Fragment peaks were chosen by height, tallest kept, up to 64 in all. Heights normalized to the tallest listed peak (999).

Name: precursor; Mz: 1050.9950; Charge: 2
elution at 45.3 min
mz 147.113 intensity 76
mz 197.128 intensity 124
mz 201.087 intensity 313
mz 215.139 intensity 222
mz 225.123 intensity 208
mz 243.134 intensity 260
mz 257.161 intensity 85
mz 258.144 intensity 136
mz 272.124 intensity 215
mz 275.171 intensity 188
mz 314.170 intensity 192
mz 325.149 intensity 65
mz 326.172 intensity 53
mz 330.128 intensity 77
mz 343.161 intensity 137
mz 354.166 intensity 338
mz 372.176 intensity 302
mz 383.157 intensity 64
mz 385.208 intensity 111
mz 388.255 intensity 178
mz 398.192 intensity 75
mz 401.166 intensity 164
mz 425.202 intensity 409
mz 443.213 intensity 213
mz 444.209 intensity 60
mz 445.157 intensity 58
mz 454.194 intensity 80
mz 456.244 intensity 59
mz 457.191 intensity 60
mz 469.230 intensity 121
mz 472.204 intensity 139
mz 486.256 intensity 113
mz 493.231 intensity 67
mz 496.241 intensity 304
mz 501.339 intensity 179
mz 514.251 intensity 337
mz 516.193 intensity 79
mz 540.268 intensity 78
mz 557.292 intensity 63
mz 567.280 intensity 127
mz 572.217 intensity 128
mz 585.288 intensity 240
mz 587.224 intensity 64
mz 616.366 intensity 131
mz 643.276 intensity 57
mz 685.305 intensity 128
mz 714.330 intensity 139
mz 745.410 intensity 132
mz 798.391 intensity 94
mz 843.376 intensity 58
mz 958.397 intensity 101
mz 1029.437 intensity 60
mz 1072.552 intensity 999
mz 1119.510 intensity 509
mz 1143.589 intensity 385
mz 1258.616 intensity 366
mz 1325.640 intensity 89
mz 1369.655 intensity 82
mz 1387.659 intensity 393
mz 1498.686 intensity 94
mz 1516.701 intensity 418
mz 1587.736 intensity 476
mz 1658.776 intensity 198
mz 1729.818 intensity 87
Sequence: ELEAAAEEDAPTEEDLIQK
Match confidence: 0.99
Theoretical neutral mass: 2099.9746 Da; Precursor error: +0.4 ppm; Share of listed intensity explained: 84%; Cleavages seen: 15 of 18; Protein match: Uncharacterized protein (PSYICH_LOCUS8518, A0A9P0GG61); Location: 732-750; Order not fixed by the main ion series: E1-L2, P11-E13
Peak annotations: 147.113 y1 | 201.087 int EA | 215.139 a2 | 225.123 b2-H2O | 243.134 b2 | 257.161 y2-H2O | 258.144 y2-NH3 | 272.124 int EAA | 275.171 y2 | 314.170 int LEA | 330.128 int AEE | 343.161 int EAAA | 354.166 b3-H2O | 372.176 b3 | 385.208 int LEAA | 388.255 y3 | 401.166 int AAEE | 425.202 b4-H2O | 443.213 b4 | 445.157 int AEED | 457.191 int PTEE | 486.256 a5 | 496.241 b5-H2O | 501.339 y4 | 514.251 b5 | 557.292 a6 | 567.280 b6-H2O | 572.217 int PTEED | 585.288 b6 | 616.366 y5 | 685.305 int PTEEDL | 714.330 b7 | 745.410 y6 | 843.376 b8 | 958.397 b9 | 1029.437 b10 | 1072.552 y9 | 1143.589 y10 | 1258.616 y11 | 1369.655 y12-H2O | 1387.659 y12 | 1498.686 y13-H2O | 1516.701 y13 | 1587.736 y14 | 1658.776 y15 | 1729.818 y16

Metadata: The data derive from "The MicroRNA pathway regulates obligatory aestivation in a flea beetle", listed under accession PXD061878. Species: Psylliodes chrysocephalus. The sample: material: whole body, adult females (pool of 4). Cleavage enzyme: trypsin. The measurements used Q Exactive as the mass spectrometer and HCD for fragmentation.